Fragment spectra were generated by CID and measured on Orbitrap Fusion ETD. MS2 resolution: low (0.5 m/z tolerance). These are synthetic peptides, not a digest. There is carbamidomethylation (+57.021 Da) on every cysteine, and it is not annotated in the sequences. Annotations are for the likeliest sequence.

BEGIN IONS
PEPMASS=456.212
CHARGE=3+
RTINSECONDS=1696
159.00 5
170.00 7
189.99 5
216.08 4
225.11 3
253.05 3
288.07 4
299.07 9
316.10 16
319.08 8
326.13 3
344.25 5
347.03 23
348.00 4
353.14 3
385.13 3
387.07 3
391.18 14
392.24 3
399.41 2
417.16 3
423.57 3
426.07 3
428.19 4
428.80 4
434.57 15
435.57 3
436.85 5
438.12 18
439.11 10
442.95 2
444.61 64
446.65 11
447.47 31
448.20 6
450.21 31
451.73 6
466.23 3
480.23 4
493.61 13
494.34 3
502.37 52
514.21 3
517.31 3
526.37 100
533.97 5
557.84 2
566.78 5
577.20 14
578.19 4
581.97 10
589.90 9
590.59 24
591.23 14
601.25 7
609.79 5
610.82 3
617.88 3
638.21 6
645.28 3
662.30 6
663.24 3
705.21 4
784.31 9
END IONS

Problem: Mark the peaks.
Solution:
* 391.18 = y3 +SER
* 577.20 = y4 +W
* 353.14 = y5^2 +Q
* 417.16 = y6^2 +K
* 526.37 = y8^2 +MS
* 590.59 = y9^2 +E
* 316.10 = b2 +WE
* 662.30 = b5 +MSK
* 581.97 = y9-H2O^2
* 299.07 = b2-NH3
* 288.07 = a2
* 450.21 = p-H2O^3
* 392.24 = y3 iso1
* 578.19 = y4 iso1
* 663.24 = b5 iso1

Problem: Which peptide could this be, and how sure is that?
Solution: WEMSKQWSER
Assignment confidence: 0.99

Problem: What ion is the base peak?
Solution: m/z 526.37 is assigned as y8^2, that is, the last 8 residues (MSKQWSER), charge 2+.